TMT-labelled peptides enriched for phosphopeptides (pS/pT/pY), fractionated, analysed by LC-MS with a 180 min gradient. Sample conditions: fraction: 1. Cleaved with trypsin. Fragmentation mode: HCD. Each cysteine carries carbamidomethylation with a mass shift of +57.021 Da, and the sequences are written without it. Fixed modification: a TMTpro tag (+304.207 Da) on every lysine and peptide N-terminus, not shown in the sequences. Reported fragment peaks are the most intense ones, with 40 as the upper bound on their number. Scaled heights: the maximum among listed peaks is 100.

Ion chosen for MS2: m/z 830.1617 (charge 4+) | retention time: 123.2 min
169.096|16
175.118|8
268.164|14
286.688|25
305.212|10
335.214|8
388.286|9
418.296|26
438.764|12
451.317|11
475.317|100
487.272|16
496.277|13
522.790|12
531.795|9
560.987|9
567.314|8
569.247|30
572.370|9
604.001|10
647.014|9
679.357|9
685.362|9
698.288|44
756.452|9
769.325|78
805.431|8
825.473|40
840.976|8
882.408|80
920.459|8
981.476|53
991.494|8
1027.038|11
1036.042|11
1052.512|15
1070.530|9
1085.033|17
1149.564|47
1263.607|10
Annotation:
* 175.118 = y(1) +R
* 569.247 = y(4) +SCF
* 698.288 = y(5) +E
* 769.325 = y(6) +A
* 882.408 = y(7) +L
* 981.476 = y(8) +V
* 1052.512 = y(9) +A
* 1149.564 = y(10) +P
* 1263.607 = y(11) +N
* 1070.530 = y(16)^2
* 418.296 = b(1) +L
* 475.317 = b(2) +G
* 572.370 = b(3) +P
* 756.452 = b(5) +PS
* 1085.033 = b(15)^2
* 825.473 = b(6)-98
* 1036.042 = b(15)-98^2
* 169.096 = int PA
* 268.164 = int PAV
* 805.431 = int KEEN
* 305.212 = whole tag
Top candidate: LGPPSS(ph)PSAADKEENPAVLAESCFR
Assignment confidence: strong, 90%
Calculated monoisotopic mass: 3316.6296 Da; Precursor mass error: -3.6 ppm; Intensity explained: 76%; Bond coverage: 14 of 24; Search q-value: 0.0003